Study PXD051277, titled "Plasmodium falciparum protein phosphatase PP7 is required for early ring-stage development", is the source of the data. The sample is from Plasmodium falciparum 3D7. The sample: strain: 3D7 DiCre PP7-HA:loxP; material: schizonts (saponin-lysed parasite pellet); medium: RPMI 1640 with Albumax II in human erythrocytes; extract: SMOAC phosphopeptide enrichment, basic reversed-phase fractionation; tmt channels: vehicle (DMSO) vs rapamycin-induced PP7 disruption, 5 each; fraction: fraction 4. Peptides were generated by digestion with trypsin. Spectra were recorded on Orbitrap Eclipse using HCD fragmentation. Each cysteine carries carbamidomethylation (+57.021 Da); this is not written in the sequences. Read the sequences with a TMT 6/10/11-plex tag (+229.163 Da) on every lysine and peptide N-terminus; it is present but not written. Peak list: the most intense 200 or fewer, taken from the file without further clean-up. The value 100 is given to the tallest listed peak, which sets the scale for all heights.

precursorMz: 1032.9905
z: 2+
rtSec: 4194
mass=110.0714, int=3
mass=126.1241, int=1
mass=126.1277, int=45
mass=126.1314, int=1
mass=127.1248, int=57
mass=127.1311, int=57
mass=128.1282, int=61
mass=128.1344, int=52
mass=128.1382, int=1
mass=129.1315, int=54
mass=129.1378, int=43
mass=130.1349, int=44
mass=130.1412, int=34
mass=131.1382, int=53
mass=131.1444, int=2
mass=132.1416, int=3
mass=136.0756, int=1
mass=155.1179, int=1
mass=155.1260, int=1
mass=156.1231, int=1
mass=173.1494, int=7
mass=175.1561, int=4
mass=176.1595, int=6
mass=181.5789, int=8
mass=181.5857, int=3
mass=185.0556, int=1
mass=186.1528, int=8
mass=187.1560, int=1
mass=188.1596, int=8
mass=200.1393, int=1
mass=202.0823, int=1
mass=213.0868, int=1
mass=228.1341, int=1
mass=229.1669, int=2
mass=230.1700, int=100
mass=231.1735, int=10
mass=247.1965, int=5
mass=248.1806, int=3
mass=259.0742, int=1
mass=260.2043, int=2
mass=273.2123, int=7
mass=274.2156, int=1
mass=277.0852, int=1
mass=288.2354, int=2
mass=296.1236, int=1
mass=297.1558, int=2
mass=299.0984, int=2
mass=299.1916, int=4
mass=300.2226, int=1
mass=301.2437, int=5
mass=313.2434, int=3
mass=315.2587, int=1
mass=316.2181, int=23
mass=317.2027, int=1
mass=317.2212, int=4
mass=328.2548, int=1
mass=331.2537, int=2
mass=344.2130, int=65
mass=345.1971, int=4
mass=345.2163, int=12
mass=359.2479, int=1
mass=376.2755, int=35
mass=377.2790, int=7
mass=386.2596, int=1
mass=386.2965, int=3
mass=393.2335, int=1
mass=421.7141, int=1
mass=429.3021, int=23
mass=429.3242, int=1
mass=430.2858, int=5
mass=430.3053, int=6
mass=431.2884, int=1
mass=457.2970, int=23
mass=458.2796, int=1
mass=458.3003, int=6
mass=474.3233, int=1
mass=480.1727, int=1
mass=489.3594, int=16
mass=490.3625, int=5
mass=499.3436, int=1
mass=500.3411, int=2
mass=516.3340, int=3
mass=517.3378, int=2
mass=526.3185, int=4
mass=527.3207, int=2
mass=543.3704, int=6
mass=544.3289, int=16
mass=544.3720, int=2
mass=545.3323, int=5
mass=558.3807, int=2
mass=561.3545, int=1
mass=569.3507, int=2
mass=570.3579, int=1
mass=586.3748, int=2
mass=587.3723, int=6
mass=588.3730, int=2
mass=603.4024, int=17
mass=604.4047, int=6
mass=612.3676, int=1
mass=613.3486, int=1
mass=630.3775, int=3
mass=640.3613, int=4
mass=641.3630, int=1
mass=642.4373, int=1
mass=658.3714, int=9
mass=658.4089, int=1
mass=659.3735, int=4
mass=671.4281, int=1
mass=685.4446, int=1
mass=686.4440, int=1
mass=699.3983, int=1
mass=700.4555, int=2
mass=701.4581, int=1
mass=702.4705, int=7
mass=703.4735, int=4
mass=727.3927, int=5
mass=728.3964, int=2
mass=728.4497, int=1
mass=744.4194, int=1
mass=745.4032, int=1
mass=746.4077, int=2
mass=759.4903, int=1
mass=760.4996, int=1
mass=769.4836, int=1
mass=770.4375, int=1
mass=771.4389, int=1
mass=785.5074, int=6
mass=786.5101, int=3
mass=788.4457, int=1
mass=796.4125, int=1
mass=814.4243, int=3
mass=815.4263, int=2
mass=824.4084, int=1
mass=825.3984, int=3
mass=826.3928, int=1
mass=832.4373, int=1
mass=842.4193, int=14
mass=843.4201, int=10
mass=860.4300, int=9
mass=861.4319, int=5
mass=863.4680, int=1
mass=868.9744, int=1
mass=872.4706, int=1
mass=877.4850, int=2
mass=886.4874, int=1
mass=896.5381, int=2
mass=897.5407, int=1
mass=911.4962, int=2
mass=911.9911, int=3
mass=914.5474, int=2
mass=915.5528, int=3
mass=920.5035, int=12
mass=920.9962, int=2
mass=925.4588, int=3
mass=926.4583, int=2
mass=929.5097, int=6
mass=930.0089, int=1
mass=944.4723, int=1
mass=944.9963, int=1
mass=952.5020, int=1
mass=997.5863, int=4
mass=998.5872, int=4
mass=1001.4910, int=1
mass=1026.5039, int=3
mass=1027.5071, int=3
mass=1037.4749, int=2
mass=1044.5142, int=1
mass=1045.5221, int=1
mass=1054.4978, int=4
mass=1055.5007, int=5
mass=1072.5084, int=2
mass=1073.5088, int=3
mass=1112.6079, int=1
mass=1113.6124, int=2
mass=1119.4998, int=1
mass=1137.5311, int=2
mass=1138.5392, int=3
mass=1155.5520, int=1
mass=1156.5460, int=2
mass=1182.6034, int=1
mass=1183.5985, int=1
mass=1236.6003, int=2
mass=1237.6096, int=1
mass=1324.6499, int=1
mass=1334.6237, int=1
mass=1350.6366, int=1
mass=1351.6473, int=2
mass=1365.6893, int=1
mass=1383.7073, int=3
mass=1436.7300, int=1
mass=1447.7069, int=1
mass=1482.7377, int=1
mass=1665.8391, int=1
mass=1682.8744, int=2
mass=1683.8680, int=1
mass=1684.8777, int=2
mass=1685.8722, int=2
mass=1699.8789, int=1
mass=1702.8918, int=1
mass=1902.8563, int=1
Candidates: {"NISNS[+79.9663]DM[+15.9949]EM[+15.9949]VNLK": "confident"}
Formula: C76[13C]8H144N19[15N]2O32PS2
Intensity explained: 76%
Bonds covered: 8 of 12
Protein: Protein CINCH (PF3D7_0407800, Q9U0K8)
Protein's organism: Plasmodium falciparum
Order not shown by the fragments: S5-M9
Peak identities: 230.1700 = cleaved tag, 344.2130 = b1, 128.1282 = reporter, 127.1311 = reporter, 127.1248 = reporter, 129.1315 = reporter, 131.1382 = reporter, 128.1344 = reporter, 126.1277 = reporter, 130.1349 = reporter, 129.1378 = reporter, 376.2755 = y1, 130.1412 = reporter, 457.2970 = b2, 429.3021 = a2, 316.2181 = a1, 603.4024 = y3, 489.3594 = y2, 544.3289 = b3, 842.4193 = b6-98, 345.2163 = b1 M+1, 231.1735 = cleaved tag M+1, 843.4201 = b6-98 M+1, 658.3714 = b4, 702.4705 = y4, 377.2790 = y1 M+1, 604.4047 = y3 M+1, 785.5074 = y5-64, 430.3053 = a2 M+1, 458.3003 = b2 M+1, 545.3323 = b3 M+1, 490.3625 = y2 M+1, 727.3927 = b5-98, 526.3185 = b3-18, 703.4735 = y4 M+1, 659.3735 = b4 M+1, 317.2212 = a1 M+1, 640.3613 = b4-18, 786.5101 = y5-64 M+1, 630.3775 = a4, 132.1416 = reporter M+1, 516.3340 = a3, 914.5474 = y6-64, 728.3964 = b5-98 M+1, 586.3748 = y3-17, 131.1444 = reporter, 527.3207 = b3-18 M+1, 517.3378 = a3 M+1, 200.1393 = int(NL-28), 359.2479 = y1-17, 202.0823 = int(SN), 128.1382 = reporter, 685.4446 = y4-17, 277.0852 = int(M[+15.9949]E), 126.1314 = reporter, 126.1241 = reporter, 259.0742 = int(M[+15.9949]E-18), 641.3630 = b4-18 M+1, 228.1341 = int(NL)